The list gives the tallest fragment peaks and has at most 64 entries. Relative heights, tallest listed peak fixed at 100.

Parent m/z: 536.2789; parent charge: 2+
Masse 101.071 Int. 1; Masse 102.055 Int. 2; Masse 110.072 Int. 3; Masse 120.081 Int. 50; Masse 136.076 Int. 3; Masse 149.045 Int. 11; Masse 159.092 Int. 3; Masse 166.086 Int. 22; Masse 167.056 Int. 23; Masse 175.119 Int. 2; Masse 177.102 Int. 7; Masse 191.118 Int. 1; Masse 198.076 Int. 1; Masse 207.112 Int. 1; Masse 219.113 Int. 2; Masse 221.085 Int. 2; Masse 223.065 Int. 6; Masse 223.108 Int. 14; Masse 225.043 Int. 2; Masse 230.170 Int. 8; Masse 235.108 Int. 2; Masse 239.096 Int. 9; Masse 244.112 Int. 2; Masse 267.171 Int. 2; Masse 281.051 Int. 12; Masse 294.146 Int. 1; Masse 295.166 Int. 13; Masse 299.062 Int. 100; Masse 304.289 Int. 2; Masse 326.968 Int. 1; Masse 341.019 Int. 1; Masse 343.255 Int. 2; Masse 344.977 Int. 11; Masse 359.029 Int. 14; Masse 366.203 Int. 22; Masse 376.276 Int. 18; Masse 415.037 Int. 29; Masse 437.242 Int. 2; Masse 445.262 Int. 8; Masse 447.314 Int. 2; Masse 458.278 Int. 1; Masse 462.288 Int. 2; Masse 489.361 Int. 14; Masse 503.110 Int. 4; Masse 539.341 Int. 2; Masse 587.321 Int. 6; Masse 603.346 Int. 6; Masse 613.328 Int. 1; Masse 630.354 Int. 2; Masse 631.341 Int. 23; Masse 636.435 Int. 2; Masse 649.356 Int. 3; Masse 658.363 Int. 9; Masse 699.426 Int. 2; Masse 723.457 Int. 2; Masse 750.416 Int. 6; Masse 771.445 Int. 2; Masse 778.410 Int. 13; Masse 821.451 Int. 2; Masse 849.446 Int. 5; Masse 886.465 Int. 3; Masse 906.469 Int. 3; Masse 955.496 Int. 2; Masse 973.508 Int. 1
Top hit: (+229.16)-GGTWFAGF
Match probability: 98%
Also possible: none in contention
Modifications: a TMT 6/10/11-plex tag on the N-terminus | Elemental formula: C50[13C]4H71N10[15N]O12 | Monoisotopic mass: 1070.5388 Da | Mass error: +4.1 ppm | Backbone bonds with an ion: 5 of 7 | Protein match: NADH dehydrogenase [ubiquinone] flavoprotein 1, mitochondrial (Ndufv1, A0A8I6ALF5) | Protein positions: 258-265 | Organism: Rattus norvegicus | Observed mass: 1070.543 Da | Order taken from the database: G1-T3
Assignments:
Masse 101.071 Int. 1 = ?; Masse 102.055 Int. 2 = ?; Masse 110.072 Int. 3 = ?; Masse 120.081 Int. 50 = immonium F; Masse 136.076 Int. 3 = ?; Masse 149.045 Int. 11 = ?; Masse 159.092 Int. 3 = immonium W; Masse 166.086 Int. 22 = y1+; Masse 167.056 Int. 23 = ?; Masse 175.119 Int. 2 = ?; Masse 177.102 Int. 7 = ?; Masse 191.118 Int. 1 = ?; Masse 198.076 Int. 1 = ?; Masse 207.112 Int. 1 = ?; Masse 219.113 Int. 2 = ?; Masse 221.085 Int. 2 = ?; Masse 223.065 Int. 6 = ?; Masse 223.108 Int. 14 = y2+; Masse 225.043 Int. 2 = ?; Masse 230.170 Int. 8 = cleaved tag; Masse 235.108 Int. 2 = ?; Masse 239.096 Int. 9 = ?; Masse 244.112 Int. 2 = ?; Masse 267.171 Int. 2 = ?; Masse 281.051 Int. 12 = ?; Masse 294.146 Int. 1 = y3+; Masse 295.166 Int. 13 = ?; Masse 299.062 Int. 100 = ?; Masse 304.289 Int. 2 = ?; Masse 326.968 Int. 1 = ?; Masse 341.019 Int. 1 = ?; Masse 343.255 Int. 2 = ?; Masse 344.977 Int. 11 = ?; Masse 359.029 Int. 14 = ?; Masse 366.203 Int. 22 = ?; Masse 376.276 Int. 18 = ?; Masse 415.037 Int. 29 = ?; Masse 437.242 Int. 2 = ?; Masse 445.262 Int. 8 = b3+; Masse 447.314 Int. 2 = ?; Masse 458.278 Int. 1 = ?; Masse 462.288 Int. 2 = ?; Masse 489.361 Int. 14 = ?; Masse 503.110 Int. 4 = ?; Masse 539.341 Int. 2 = ?; Masse 587.321 Int. 6 = ?; Masse 603.346 Int. 6 = a4+; Masse 613.328 Int. 1 = b4-H2O+; Masse 630.354 Int. 2 = ?; Masse 631.341 Int. 23 = b4+; Masse 636.435 Int. 2 = ?; Masse 649.356 Int. 3 = ?; Masse 658.363 Int. 9 = ?; Masse 699.426 Int. 2 = ?; Masse 723.457 Int. 2 = ?; Masse 750.416 Int. 6 = a5+; Masse 771.445 Int. 2 = ?; Masse 778.410 Int. 13 = b5+; Masse 821.451 Int. 2 = a6+; Masse 849.446 Int. 5 = b6+; Masse 886.465 Int. 3 = ?; Masse 906.469 Int. 3 = b7+; Masse 955.496 Int. 2 = ?; Masse 973.508 Int. 1 = ?

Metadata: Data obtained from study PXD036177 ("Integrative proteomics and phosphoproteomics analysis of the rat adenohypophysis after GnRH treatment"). The sample was taken from Rattus norvegicus. The proteins underwent trypsin digestion. How were the spectra acquired? On Q Exactive HF, using HCD.